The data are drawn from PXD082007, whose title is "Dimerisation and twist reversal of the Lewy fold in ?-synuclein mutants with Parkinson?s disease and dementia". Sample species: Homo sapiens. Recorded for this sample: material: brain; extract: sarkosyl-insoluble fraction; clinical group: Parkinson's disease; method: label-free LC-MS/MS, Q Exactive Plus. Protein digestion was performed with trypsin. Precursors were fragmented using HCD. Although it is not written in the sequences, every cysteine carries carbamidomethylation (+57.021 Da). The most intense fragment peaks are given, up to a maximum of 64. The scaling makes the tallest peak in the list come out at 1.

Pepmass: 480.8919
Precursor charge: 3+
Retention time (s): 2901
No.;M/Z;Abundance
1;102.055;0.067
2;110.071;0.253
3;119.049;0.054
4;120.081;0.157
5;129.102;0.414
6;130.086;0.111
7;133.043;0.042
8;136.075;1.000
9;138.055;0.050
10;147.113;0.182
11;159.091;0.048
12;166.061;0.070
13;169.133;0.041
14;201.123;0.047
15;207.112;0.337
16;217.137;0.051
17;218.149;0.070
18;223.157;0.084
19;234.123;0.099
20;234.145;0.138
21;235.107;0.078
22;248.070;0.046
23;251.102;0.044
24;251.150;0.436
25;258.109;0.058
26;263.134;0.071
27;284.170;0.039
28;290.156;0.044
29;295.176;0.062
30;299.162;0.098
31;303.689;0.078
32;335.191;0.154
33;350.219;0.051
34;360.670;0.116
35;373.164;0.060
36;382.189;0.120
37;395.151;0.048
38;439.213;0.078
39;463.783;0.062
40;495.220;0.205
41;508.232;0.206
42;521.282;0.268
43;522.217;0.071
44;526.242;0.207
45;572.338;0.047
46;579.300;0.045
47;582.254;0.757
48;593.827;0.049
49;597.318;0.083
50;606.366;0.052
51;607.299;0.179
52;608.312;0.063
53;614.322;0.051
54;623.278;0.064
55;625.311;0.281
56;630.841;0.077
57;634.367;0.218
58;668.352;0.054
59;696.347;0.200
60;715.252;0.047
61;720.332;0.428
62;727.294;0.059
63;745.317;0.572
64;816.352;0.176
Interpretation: LHMGSVAYSCTSK (0.99)
Calculated mass: 1439.6537 Da
Mass error: +0.1 ppm
Matched intensity: 68%
Bond coverage: 11 of 12
From protein: FERM and PDZ domain-containing protein 4 (FRMPD4, Q14CM0)
Species: Homo sapiens
Observed mass: 1439.654 Da
Assignments:
* 110.07 = H immonium
* 129.10 = y1-H2O
* 130.09 = y1-NH3
* 133.04 = C(cam) immonium
* 136.08 = Y immonium
* 147.11 = y1
* 207.11 = int. AY-CO
* 223.16 = a2
* 234.15 = y2
* 235.11 = int. AY
* 248.07 = int. SC
* 251.10 = int. YS
* 251.15 = b2
* 335.19 = y3
* 373.16 = y6^2
* 382.19 = b3
* 439.21 = b4
* 495.22 = y4
* 508.23 = b5-H2O
* 526.24 = b5
* 582.25 = y5
* 597.32 = a6
* 607.30 = b6-H2O
* 625.31 = b6
* 668.35 = a7
* 696.35 = b7
* 745.32 = y6
* 816.35 = y7
Further peaks fit a co-eluting peptide: LHVGNISPTCTNK (3+, m/z 480.91): b3 350.22, b5 521.28, y5 623.28, b6 634.37, y6 720.33